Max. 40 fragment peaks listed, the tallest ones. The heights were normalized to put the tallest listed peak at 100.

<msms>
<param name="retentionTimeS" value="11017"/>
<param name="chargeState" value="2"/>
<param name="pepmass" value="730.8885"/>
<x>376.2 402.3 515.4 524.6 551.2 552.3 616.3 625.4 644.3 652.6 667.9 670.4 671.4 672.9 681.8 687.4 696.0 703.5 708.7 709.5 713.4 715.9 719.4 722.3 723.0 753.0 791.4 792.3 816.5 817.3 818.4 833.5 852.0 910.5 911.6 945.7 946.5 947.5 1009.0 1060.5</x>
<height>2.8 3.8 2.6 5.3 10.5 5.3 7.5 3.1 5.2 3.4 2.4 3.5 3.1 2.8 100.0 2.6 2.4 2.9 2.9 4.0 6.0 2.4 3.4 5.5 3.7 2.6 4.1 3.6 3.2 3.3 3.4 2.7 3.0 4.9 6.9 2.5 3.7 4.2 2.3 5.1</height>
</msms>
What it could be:
  [TMT6plex]-GDIEFPPPFGR (65%)
Peak annotations: {"402.3": "b2", "515.4": "b3", "616.3": "a4", "644.3": "b4", "670.4": "y6", "791.4": "b5", "946.5": "y8"}

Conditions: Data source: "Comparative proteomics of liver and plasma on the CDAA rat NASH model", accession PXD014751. This sample is of Rattus norvegicus origin. Conditions of this sample: strain: Han Wistar (RjHan:WI); time: 12 weeks on diet; diet: CDAA and CSAA animals mixed in one TMT plex. Proteins were digested with trypsin. Acquisition details: instrument Orbitrap Fusion Lumos, fragmentation CID. Expect fragment mass errors of up to 0.5 m/z.